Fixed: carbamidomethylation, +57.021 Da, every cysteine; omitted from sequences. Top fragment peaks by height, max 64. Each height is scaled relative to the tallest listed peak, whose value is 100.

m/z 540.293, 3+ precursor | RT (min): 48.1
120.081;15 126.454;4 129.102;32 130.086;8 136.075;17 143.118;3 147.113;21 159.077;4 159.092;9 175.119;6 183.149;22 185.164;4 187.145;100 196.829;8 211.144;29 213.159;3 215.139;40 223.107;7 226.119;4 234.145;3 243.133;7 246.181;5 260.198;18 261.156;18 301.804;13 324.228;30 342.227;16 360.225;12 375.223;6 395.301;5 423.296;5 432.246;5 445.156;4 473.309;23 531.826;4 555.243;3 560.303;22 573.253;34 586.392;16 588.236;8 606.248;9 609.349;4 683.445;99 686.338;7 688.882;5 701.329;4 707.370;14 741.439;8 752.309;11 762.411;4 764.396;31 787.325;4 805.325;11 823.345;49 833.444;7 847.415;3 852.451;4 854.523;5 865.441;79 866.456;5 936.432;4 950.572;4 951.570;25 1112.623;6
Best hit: SYKEDEAIPLLVNK
Match confidence: 99%
PTMs: none; Chemical formula: C73H119N17O24; Cleavages seen: 8 of 13; From protein: Transmembrane 9 superfamily member (SMACR_00975, A0A8S8ZHI8); Location: 36-49; Taxon: Sordaria macrospora
Marked peaks: 129.102 is y_1-H2O, 130.086 is y_1-NH3, 136.075 is immonium Y, 147.113 is y_1, 223.107 is a_2, 261.156 is y_2, 324.228 is internal-IPL, 342.227 is y_6^2, 360.225 is y_3, 423.296 is internal-PLLV, 445.156 is internal-EDEA, 473.309 is y_4, 586.392 is y_5, 683.445 is y_6, 752.309 is b_6, 823.345 is b_7, 936.432 is b_8

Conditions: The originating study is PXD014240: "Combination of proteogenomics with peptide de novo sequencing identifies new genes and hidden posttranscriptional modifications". Species of origin: Sordaria macrospora. Conditions of this sample: strain: R19027 (wild type); genotype: wild type; genome: PRJNA391581; material: mycelium; time: 7 days; medium: BMM liquid medium; method: trypsin digestion, pH 8. Proteins were subjected to digestion with trypsin.